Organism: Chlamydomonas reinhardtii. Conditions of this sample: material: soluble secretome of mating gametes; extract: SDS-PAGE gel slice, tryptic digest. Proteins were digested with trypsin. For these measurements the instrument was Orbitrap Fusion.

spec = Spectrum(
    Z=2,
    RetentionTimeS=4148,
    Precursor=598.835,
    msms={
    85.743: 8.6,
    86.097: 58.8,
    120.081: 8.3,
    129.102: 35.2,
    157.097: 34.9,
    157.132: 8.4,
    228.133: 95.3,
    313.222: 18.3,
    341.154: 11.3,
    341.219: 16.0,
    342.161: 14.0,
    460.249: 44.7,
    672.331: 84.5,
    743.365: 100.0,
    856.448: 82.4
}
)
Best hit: GVALIAPDTSPR
ID confidence: very high
PTMs: none
Theoretical neutral mass: 1195.6561 Da
Intensity explained: 92%
Cleavages seen: 6 of 11
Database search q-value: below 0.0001
Organism: Chlamydomonas reinhardtii
Peaks accounted for: 86.10 Imm-L/I, 129.10 a(2), 157.10 b(2), 228.13 b(3), 313.22 a(4), 341.22 b(4), 460.25 y(4), 672.33 y(6), 743.37 y(7), 856.45 y(8)